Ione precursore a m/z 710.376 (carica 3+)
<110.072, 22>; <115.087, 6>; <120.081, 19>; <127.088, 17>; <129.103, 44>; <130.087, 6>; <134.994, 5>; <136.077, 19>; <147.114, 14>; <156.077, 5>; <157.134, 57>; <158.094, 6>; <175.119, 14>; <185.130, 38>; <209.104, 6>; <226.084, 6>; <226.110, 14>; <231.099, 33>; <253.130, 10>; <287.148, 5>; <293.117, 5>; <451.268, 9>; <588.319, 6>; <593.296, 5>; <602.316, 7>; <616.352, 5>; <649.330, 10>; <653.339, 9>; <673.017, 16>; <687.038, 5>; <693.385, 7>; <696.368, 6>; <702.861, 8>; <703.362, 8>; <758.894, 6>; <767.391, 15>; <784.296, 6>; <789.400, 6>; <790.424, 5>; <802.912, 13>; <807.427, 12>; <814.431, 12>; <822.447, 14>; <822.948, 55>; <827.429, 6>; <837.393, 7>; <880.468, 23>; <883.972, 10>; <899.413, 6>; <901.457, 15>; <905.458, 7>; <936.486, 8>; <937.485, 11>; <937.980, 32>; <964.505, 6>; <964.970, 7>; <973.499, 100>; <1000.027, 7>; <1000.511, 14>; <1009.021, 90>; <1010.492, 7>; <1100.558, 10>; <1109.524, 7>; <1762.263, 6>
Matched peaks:
| m/z | ion |
|---|---|
| 175.119 | y1 |
| 451.268 | y3 |
| 693.385 | y5 |
| 807.427 | y6 |
| 936.486 | y7 |
| 822.447 | y12²⁺ |
| 937.485 | y14²⁺ |
| 185.130 | b2 |
| 789.400 | b7 |
| 158.094 | y1-NH3 |
| 790.424 | y6-NH3 |
| 588.319 | b10-H2O²⁺ |
| 653.339 | b11-NH3²⁺ |
| 157.134 | a2 |
| 120.081 | imm(F) |
| 136.077 | imm(Y) |
Possible peptides:
  LAADDFRLKYENELYLR 99%
Calculated monoisotopic mass: 2128.0953 Da | Share of listed intensity explained: 24% | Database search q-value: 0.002 | Protein match: Keratin, type I cytoskeletal 19-like (LOC110074850, A0ABM5GRU0) | Protein positions: 231-247 | Organism: Pogona vitticeps | Residues whose order the peaks leave open: L1-A2, F6-R7, L8-Y10, E13-L14, Y15-L16

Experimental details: The study covers Anolis carolinensis and Pogona vitticeps. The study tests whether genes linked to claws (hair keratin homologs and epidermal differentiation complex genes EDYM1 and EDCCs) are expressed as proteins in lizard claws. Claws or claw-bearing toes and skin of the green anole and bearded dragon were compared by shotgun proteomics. Recorded for this sample: material: back skin. Protein digestion was performed with trypsin. Instrument used: Orbitrap Exploris 480. Fragmentation used: HCD.